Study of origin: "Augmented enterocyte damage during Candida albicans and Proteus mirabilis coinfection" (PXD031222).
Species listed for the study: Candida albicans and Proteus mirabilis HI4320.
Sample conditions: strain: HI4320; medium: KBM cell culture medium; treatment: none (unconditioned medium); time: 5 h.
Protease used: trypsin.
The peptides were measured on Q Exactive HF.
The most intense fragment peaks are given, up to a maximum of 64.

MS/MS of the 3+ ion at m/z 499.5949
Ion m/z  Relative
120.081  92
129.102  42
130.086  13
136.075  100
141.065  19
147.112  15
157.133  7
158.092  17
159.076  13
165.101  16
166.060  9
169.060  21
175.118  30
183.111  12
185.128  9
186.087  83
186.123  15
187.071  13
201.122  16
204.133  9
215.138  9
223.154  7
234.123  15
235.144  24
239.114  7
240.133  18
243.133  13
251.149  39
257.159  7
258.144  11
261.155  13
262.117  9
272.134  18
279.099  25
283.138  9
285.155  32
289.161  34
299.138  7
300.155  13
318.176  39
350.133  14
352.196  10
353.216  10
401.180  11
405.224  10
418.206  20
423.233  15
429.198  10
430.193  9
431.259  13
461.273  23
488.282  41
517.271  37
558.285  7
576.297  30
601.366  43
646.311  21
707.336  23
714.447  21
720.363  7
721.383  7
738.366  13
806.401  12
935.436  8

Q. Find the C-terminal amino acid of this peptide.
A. R = arginine.

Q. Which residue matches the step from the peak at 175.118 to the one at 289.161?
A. The gap amounts to 114.043; the matching residue is asparagine (N) at residue mass 114.043.

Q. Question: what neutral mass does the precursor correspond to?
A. Subtract 1.00728 from the m/z and multiply the result by 3: 1495.763 Da.

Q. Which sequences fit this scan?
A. LHTAISDLEVENR (confident)

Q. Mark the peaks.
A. 175.118 -> y1, 289.161 -> y2, 418.206 -> y3, 517.271 -> y4, 646.311 -> y5, 251.149 -> b2, 352.196 -> b3, 423.233 -> b4, 158.092 -> y1-NH3, 272.134 -> y2-NH3, 401.180 -> y3-NH3, 429.198 -> y7-NH3^2, 405.224 -> b4-H2O, 720.363 -> b7-H2O, 223.154 -> a2

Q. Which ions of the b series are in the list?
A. b2, b3 and b4.

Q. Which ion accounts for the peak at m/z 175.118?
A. The ion y1 gives the peak at m/z 175.118; it corresponds to the last residue (R), charge 1+.

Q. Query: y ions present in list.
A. y1, y2, y3, y4 and y5.

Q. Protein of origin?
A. Valine--tRNA ligase (valS, B4F2M9, Proteus mirabilis), residues 190 to 202.